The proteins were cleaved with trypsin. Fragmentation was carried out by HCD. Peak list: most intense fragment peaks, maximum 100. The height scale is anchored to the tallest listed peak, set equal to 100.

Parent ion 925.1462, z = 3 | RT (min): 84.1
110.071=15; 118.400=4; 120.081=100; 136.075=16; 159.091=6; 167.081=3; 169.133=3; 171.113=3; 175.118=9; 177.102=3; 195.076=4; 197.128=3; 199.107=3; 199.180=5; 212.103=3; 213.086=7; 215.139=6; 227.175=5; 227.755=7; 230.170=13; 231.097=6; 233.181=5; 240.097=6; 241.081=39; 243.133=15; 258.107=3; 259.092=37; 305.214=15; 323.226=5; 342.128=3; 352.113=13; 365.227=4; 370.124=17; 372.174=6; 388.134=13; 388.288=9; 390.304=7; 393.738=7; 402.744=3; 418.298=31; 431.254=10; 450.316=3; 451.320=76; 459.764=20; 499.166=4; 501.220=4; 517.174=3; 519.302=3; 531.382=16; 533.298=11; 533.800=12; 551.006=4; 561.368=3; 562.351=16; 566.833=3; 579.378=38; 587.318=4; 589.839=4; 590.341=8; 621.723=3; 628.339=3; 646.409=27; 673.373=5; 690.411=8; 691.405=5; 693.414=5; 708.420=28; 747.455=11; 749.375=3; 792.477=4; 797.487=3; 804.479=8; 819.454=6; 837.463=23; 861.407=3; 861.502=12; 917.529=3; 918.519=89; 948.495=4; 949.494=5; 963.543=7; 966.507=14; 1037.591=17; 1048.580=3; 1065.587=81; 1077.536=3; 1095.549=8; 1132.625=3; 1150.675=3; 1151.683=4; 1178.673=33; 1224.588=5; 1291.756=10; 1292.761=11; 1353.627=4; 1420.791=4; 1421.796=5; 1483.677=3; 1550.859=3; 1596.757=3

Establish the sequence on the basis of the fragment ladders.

The precursor has m/z 925.1462 and charge 3+, which gives a neutral mass of 2772.417 Da.

The y series is read from the C-terminus and starts from water plus a proton (19.018):
y1 451.320: +432.302 = K(+304.21)
y2 579.378: +128.058 = Q
y3 708.420: +129.042 = E
y4 837.463: +129.043 = E
y5 966.507: +129.044 = E
y6 1095.549: +129.042 = E
y7 1224.588: +129.039 = E
y8 1353.627: +129.039 = E
Between the last y ion and the whole peptide (MH+): 1419.80 = a gap of unknown composition

The b series goes from the N-terminus, and its starting value is a proton (1.007):
b1 418.298: +417.291 = L/I with the terminal +304.21
b2 531.382: +113.084 = L/I
b3 646.409: +115.027 = D
b4 747.455: +101.046 = T
b5 804.479: +57.024 = G
b6 861.502: +57.023 = G
b7 918.519: +57.017 = G
b8 1065.587: +147.068 = F
b9 1178.673: +113.086 = L/I
b10 1291.756: +113.083 = L/I
b11 1420.791: +129.035 = E

[TMTpro]-IIDTGGGFILEEEEEEEQK[TMTpro] is the matched peptide, and its calculated mass is 2772.420 Da. Caveat: nothing in these steps tells L from I.

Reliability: confident
Annotation: 120.081: imm. F | 199.180: internal IL-CO | 215.139: internal LE-CO | 227.175: internal IL | 231.097: internal EE-CO | 240.097: internal EQ-H2O | 241.081: internal EE-H2O | 243.133: internal LE | 258.107: internal EQ | 259.092: internal EE | 305.214: intact tag | 370.124: internal EEE-H2O | 372.174: internal LEE | 388.134: internal EEE | 390.304: a1+ | 418.298: b1+ | 451.320: y1+ | 501.220: internal LEEE | 517.174: internal EEEE | 531.382: b2+ | 561.368: y2-H2O+ | 562.351: y2-NH3+ | 579.378: y2+ | 646.409: b3+ | 690.411: y3-H2O+ | 708.420: y3+ | 747.455: b4+ | 804.479: b5+ | 819.454: y4-H2O+ | 837.463: y4+ | 861.502: b6+ | 918.519: b7+ | 948.495: y5-H2O+ | 966.507: y5+ | 1037.591: a8+ | 1065.587: b8+ | 1077.536: y6-H2O+ | 1095.549: y6+ | 1150.675: a9+ | 1178.673: b9+ | 1224.588: y7+ | 1291.756: b10+ | 1292.761: b10+ iso1 | 1353.627: y8+ | 1420.791: b11+ | 1421.796: b11+ iso1